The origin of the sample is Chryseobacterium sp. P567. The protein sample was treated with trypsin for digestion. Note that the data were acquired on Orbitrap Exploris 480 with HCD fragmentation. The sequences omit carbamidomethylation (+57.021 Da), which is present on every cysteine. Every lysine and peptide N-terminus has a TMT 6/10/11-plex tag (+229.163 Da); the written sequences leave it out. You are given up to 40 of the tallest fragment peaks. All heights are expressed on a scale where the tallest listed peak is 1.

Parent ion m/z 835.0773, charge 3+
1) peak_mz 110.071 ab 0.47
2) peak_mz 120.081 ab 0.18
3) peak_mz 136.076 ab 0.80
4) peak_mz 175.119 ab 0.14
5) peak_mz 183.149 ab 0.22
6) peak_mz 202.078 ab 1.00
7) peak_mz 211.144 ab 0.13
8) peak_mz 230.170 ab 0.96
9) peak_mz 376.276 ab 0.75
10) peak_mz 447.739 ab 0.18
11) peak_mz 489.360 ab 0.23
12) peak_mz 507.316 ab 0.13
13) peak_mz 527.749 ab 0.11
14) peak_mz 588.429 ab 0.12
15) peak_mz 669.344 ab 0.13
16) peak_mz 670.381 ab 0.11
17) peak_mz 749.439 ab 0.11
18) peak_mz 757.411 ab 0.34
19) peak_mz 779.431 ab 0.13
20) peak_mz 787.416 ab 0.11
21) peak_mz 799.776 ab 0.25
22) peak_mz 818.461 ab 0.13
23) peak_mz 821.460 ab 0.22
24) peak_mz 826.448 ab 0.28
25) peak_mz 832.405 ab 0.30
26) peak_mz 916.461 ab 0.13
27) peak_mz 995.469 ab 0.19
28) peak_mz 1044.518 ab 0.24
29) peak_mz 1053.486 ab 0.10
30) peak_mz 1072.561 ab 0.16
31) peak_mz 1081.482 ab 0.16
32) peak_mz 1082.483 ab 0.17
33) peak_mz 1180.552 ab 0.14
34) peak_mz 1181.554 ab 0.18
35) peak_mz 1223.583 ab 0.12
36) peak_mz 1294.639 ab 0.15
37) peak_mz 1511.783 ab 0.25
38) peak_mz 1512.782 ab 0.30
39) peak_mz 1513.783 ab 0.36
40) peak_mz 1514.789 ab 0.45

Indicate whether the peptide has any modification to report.
No, nothing to report.

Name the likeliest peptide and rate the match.
- EYFYYLDSTPTHSYMK - very strong

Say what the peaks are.
110.071 -> Imm-H; 120.081 -> Imm-F; 136.076 -> Imm-Y; 230.170 -> whole tag; 376.276 -> y1; 447.739 -> y5++; 507.316 -> y2; 669.344 -> b3; 670.381 -> y3; 757.411 -> y4; 832.405 -> b4; 995.469 -> b5; 1223.583 -> b7

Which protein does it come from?
Glucosidase (EG352_19565, A0AAD0YZ76, Chryseobacterium indologenes), residues 102 to 117 (not unique: other genes encoding it, 4).